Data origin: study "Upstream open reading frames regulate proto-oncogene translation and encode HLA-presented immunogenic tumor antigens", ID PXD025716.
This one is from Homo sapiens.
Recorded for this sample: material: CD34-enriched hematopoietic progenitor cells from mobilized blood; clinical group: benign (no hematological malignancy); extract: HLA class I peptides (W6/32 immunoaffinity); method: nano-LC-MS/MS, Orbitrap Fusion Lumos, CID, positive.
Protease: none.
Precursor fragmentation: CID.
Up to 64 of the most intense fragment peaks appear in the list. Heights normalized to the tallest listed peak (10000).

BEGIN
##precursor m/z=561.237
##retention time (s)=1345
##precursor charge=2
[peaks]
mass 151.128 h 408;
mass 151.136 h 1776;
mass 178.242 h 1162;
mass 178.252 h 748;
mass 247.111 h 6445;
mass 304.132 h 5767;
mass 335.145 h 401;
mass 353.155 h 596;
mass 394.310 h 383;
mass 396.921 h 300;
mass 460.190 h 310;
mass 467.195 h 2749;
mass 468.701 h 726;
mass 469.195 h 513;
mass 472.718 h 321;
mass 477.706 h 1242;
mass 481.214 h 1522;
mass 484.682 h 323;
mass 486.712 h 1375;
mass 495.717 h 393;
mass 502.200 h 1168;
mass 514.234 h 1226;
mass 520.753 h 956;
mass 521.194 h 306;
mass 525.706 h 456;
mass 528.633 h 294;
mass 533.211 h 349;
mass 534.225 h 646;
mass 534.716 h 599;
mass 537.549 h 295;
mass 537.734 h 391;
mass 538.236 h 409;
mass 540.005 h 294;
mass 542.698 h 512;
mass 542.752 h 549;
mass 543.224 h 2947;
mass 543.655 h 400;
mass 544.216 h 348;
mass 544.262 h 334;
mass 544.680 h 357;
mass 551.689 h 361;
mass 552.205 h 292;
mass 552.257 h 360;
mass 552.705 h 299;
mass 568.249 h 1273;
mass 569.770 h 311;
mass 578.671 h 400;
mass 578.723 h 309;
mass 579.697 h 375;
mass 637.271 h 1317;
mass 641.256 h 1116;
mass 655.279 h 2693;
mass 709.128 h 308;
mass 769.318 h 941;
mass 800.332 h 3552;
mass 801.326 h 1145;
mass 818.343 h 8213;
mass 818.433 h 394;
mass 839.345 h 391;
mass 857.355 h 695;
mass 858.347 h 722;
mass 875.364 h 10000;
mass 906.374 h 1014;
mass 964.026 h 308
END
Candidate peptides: {"SQHQSSYGPM": "99%"}
Chemical formula: C46H68N14O17S
Monoisotopic mass: 1120.4608 Da
Explained intensity: 66%
Cleavages seen: 8 of 9
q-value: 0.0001
From protein: Heterogeneous nuclear ribonucleoprotein A0 (HNRNPA0, Q13151)
Taxon: Homo sapiens
Annotation: 247.111 y2; 304.132 y3; 335.145 b3-H2O; 353.155 b3; 467.195 y4; 477.706 b9-H2O 2+; 481.214 b4; 486.712 b9 2+; 568.249 b5; 637.271 b6-H2O; 641.256 y6; 655.279 b6; 769.318 y7; 800.332 b7-H2O; 818.343 b7; 857.355 b8-H2O; 875.364 b8; 906.374 y8